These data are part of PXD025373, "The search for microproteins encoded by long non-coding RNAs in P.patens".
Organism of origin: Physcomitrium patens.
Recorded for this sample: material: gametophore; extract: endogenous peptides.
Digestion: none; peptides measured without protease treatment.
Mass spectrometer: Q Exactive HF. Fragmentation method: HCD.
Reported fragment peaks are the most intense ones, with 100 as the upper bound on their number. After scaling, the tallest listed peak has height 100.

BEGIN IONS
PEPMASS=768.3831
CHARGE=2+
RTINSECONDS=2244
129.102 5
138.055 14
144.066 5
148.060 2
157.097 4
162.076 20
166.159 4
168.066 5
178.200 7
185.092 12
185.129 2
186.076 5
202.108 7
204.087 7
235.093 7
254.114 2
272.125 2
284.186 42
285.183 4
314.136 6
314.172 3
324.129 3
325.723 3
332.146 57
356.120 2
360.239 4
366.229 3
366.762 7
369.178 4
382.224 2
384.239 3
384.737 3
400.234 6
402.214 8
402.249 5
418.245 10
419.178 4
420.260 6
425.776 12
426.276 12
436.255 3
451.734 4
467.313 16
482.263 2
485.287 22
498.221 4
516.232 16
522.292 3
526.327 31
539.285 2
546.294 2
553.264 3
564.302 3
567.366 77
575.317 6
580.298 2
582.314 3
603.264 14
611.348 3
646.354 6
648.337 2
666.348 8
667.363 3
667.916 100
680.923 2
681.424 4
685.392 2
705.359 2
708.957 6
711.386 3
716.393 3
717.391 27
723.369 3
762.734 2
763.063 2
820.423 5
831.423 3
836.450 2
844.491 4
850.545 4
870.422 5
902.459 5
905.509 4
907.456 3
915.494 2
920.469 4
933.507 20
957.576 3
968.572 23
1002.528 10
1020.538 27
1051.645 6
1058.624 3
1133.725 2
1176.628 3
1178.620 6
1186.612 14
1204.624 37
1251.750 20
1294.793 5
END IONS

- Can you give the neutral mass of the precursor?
  1534.752 Da. Working: subtract the proton mass 1.00728 from the m/z, then multiply by 2.

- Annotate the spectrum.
  148.060 (y1) | 235.093 (y2) | 332.146 (y3) | 419.178 (y4) | 516.232 (y5) | 603.264 (y6) | 870.422 (y9) | 482.263 (b5) | 666.348 (b7) | 820.423 (b9) | 933.507 (b10) | 1020.538 (b11) | 1204.624 (b13) | 314.136 (y3-H2O) | 498.221 (y5-H2O) | 648.337 (b7-H2O) | 915.494 (b10-H2O) | 1002.528 (b11-H2O) | 1186.612 (b13-H2O) | 905.509 (a10) | 1176.628 (a13) | 254.114 (int. SPS-H2O) | 272.125 (int. SPS) | 369.178 (int. PSPS) | 539.285 (int. PSPGIS) | 553.264 (int. PSPSPS)

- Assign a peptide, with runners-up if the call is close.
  {"LPSPSPSPGISPSPSE": 0.99}

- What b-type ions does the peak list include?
  b5, b7, b9, b10, b11 and b13.